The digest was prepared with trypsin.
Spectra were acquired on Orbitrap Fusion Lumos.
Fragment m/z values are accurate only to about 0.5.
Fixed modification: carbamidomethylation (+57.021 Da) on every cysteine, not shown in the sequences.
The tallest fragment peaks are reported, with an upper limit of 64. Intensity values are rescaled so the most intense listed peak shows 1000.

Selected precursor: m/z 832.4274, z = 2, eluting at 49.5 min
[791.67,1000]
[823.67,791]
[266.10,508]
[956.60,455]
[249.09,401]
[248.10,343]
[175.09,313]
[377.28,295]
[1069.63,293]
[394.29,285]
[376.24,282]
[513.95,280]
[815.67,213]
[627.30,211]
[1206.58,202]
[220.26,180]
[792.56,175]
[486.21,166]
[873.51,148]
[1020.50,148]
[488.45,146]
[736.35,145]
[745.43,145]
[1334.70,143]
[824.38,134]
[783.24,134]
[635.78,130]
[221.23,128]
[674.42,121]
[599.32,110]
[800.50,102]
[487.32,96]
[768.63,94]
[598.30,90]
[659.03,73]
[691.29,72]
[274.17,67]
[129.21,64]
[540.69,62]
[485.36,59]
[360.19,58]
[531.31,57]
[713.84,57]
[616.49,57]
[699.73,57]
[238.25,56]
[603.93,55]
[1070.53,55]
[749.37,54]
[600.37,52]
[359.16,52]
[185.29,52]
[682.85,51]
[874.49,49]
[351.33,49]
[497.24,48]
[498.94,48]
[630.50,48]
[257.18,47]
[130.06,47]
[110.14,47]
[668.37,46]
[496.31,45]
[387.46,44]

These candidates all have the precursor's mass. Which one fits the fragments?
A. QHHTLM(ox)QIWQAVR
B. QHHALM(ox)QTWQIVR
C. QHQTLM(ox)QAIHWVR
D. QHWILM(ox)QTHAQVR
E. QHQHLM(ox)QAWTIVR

It is E, QHQHLM(ox)QAWTIVR. b and y ion matches: 7 for A, 7 for B, 8 for C, 6 for D and 15 for E.

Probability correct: 0.99
Peaks accounted for: 110.14 = immonium H | 175.09 = y1 | 238.25 = a2 | 248.10 = b2-H2O | 249.09 = b2-NH3 | 257.18 = y2-NH3 | 266.10 = b2 | 274.17 = y2 | 376.24 = b3-H2O | 377.28 = b3-NH3 | 394.29 = b3 | 488.45 = y4 | 531.31 = b4 | 627.30 = b5-NH3 | 635.78 = y10^2 | 674.42 = y5 | 745.43 = y6 | 768.63 = y12^2 | 823.67 = parent-H2O^2 | 824.38 = parent-NH3^2 | 873.51 = y7 | 874.49 = y7+i | 1020.50 = y8